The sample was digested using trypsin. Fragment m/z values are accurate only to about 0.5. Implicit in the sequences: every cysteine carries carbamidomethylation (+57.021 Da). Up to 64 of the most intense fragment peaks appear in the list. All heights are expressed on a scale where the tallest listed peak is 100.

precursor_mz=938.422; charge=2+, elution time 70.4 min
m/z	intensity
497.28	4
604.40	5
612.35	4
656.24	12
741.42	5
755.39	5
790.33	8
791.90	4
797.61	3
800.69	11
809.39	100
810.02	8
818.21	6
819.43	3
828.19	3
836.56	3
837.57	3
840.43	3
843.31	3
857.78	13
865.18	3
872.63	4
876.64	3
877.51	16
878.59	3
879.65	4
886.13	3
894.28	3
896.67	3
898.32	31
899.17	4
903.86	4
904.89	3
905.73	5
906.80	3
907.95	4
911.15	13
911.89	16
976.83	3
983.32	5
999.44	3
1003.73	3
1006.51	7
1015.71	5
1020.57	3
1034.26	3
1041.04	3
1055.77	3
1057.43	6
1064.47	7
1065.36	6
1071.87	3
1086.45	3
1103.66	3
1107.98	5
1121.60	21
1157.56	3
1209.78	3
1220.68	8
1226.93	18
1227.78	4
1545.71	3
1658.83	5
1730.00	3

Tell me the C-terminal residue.
That is lysine (K).

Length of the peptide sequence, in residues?
The peptide is 17 residues long.

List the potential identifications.
(-17.03)-QFPGNEVDESWSDALAK, very high, 99%

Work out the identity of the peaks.
| m/z | ion |
|---|---|
| 604.40 | y6 |
| 790.33 | y7 |
| 877.51 | y8 |
| 1006.51 | y9 |
| 1121.60 | y10 |
| 1220.68 | y11 |
| 809.39 | y15(2+) |
| 656.24 | b6 |
| 755.39 | b7 |
| 999.44 | b9 |
| 1086.45 | b10 |
| 1545.71 | b14 |
| 1658.83 | b15 |
| 1103.66 | y10-18 |
| 800.69 | y15-18(2+) |
| 878.59 | y8 iso1 |

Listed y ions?
y6, y7, y8, y9, y10, y11 and y15.